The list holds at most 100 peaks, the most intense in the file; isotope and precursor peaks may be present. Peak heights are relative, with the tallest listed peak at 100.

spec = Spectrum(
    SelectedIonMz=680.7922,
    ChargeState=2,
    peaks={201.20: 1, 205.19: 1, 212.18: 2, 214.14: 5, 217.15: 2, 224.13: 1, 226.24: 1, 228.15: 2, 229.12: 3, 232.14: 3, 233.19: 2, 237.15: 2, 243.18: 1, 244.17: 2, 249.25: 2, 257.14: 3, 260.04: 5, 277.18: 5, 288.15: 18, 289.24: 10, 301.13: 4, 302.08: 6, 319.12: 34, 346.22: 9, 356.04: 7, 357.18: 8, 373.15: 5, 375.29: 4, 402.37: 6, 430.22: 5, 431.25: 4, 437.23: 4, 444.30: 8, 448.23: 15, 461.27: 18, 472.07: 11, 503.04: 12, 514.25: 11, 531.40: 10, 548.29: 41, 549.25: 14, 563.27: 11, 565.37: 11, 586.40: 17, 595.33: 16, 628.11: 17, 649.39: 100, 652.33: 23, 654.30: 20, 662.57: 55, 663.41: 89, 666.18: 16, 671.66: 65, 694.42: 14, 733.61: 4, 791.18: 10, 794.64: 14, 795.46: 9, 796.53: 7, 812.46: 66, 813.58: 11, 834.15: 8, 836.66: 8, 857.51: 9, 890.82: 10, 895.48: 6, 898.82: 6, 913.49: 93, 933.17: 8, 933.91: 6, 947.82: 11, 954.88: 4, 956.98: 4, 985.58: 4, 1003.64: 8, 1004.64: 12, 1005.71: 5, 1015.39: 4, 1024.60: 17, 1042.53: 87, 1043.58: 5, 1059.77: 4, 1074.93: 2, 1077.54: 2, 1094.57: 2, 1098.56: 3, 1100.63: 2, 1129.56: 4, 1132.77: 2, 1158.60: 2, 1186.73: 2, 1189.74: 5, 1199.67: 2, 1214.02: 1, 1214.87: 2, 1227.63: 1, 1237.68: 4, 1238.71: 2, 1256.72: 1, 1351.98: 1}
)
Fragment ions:
m/z 214.14: y2-H2O
m/z 232.14: y2
m/z 301.13: b3-H2O
m/z 302.08: b3-NH3
m/z 319.12: b3
m/z 346.22: y3
m/z 430.22: b4-H2O
m/z 444.30: y4-NH3
m/z 448.23: b4
m/z 461.27: y4
m/z 531.40: b5-H2O or y5-NH3
m/z 548.29: y5
m/z 549.25: b5
m/z 586.40: y10-H2O++
m/z 595.33: y10++
m/z 649.39: y6
m/z 671.66: p-H2O++
m/z 694.42: b6-H2O
m/z 812.46: y7
m/z 813.58: y7 M+1
m/z 895.48: y8-H2O
m/z 913.49: y8
m/z 1015.39: b9
m/z 1024.60: y9-H2O
m/z 1042.53: y9
m/z 1043.58: y9 M+1
m/z 1129.56: b10
ID: NGFETYTSDNGR
P(correct): 99%
Mods: none; Share of listed intensity explained: 54%; Cleavages seen: 9 of 11; Taxon: Staphylococcus aureus; Neutral mass: 1359.570 Da

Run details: The sample material stems from Staphylococcus aureus subsp. aureus str. Newman. The protease here was trypsin. Expect fragment mass errors of up to 0.5 m/z.